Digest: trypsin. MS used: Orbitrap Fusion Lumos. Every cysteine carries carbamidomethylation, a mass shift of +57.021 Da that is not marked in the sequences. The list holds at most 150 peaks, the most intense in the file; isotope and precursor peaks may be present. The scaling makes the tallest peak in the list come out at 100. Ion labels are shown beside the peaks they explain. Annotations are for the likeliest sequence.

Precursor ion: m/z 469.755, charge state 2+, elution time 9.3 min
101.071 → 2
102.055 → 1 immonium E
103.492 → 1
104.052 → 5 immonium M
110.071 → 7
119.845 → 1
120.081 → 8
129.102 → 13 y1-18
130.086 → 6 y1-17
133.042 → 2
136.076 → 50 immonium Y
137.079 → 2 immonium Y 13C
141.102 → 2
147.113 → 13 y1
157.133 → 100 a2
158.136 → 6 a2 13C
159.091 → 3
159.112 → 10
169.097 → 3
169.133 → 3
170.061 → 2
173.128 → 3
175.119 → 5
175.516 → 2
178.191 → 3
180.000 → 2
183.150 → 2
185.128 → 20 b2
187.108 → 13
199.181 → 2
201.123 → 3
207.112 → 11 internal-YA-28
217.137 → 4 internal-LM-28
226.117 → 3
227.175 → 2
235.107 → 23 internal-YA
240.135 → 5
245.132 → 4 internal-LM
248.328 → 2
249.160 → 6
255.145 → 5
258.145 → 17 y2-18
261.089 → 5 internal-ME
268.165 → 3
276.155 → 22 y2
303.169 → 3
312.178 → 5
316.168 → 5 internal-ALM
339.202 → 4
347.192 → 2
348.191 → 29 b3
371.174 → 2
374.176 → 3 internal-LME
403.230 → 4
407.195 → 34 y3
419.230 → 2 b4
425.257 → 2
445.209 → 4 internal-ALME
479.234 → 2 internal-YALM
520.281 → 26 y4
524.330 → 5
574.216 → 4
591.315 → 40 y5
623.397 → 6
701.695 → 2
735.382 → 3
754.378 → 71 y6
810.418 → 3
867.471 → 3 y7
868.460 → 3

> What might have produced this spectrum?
{"ALYALMEK": 0.99}